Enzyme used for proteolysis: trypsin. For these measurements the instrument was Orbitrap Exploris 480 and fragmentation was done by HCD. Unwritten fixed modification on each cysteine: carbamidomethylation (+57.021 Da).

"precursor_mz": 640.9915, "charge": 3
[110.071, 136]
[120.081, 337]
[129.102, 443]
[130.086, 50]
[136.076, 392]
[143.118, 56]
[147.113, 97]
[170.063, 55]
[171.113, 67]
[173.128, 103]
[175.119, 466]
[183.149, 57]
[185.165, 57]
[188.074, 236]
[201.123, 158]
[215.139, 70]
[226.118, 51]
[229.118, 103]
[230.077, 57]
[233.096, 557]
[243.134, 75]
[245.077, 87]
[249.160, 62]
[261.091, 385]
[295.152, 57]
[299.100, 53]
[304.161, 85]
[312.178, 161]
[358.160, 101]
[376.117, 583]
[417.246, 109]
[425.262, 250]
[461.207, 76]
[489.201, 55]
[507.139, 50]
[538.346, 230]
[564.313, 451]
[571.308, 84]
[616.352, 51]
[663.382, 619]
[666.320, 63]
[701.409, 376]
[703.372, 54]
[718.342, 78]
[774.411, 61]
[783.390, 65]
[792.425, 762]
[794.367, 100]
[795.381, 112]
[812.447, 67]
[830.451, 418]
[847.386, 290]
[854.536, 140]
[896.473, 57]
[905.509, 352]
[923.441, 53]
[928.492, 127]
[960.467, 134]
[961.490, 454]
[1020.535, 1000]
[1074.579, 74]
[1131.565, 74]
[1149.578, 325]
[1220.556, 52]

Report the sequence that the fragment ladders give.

Charge 3+ and m/z 640.9915 put the neutral mass of the precursor at 1919.953 Da.

y series, C-terminal end first, starting from the mass of water plus a proton (19.018):
y1 175.119: +156.101 = R
y2 312.178: +137.059 = H
y3 425.262: +113.084 = L/I
y4 538.346: +113.084 = L/I
y5 701.409: +163.063 = Y
y6 830.451: +129.042 = E
y7 961.490: +131.039 = M
y8 1074.579: +113.089 = L/I
From the last y ion to the intact peptide (MH+): 846.38 = a stretch that the mass alone does not identify

From the N-terminus, the b series, with one proton (1.007) as its origin:
b? 571.308: +570.301 = a stretch that the mass alone does not identify
b? 718.342: +147.034 = M(+15.99)
b? 847.386: +129.044 = E
b? 960.467: +113.081 = L/I
b? 1220.556: +260.089 = possibly E + M (order not shown)

These steps get as far as {570.301}M[Oxidation]ELMEYLLHR, leaving the gaps open. Each L may be isoleucine.

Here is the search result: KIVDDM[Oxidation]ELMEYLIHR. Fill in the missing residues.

The gap of 570.301 is KIVDD, calculated 570.301.
Total: 1919.949 Da calculated, 1919.953 Da from the precursor.

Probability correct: 0.99
Ions assigned: y(1) 175.119, y(2) 312.178, y(3) 425.262, y(4) 538.346, y(5) 701.409, y(6) 830.451, y(7) 961.490, y(8) 1074.579, b(5) 571.308, b(6) 718.342, b(7) 847.386, b(8) 960.467, b(10) 1220.556, y(2)-NH3 295.152, y(6)-H2O 812.447, b(7)-CH4SO 783.390, b(8)-CH4SO 896.473, internal DDM[Oxidation]E 507.139, imm(H) 110.071, imm(Y) 136.076